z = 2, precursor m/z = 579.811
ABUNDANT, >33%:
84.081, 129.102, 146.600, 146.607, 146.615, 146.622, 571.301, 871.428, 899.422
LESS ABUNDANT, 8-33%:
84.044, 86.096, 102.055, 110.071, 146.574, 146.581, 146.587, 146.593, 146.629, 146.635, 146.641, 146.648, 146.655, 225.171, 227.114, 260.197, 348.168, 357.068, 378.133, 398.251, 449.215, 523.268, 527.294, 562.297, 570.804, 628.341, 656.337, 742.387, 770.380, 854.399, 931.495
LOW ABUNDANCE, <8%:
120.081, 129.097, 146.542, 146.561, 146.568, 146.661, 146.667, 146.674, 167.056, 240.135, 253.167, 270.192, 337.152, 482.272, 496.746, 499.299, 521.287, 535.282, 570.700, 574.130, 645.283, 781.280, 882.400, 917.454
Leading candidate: RLQEENEKL
ID confidence: confident
Share of listed intensity explained: 34%
Bonds covered: 6 of 8
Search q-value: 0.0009
Protein match: Leucine zipper transcription factor-like protein 1 (LZTFL1, Q9NQ48)
Residues: 156-164
Protein's organism: Homo sapiens
Observed mass: 1157.607 Da
Order taken from the database: R1-L2, K8-L9
Annotation: 260.197 y2, 270.192 b2, 398.251 b3, 527.294 b4, 656.337 b5, 770.380 b6, 899.422 b7, 253.167 b2-NH3, 882.400 b7-NH3, 499.299 a4, 628.341 a5, 742.387 a6, 871.428 a7, 570.804 parent-H2O 2+, 571.301 parent-NH3 2+, 84.044 E-H2O immonium, 84.081 K-NH3 immonium, 86.096 L/I immonium, 102.055 E immonium

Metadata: Organism: Homo sapiens. Recorded for this sample: run type: fraction series; strain: SK-N-MC expressing HLA-A*02:01; material: cells; health: Ewing sarcoma; treatment: interferon gamma; dose: 100 IU/mL; time: 24 h; extract: HLA class I peptides (bb7.2 immunoprecipitation); fraction: 2. The analysis was done without digesting the sample with a protease. Instrument and fragmentation method: Orbitrap Fusion, HCD.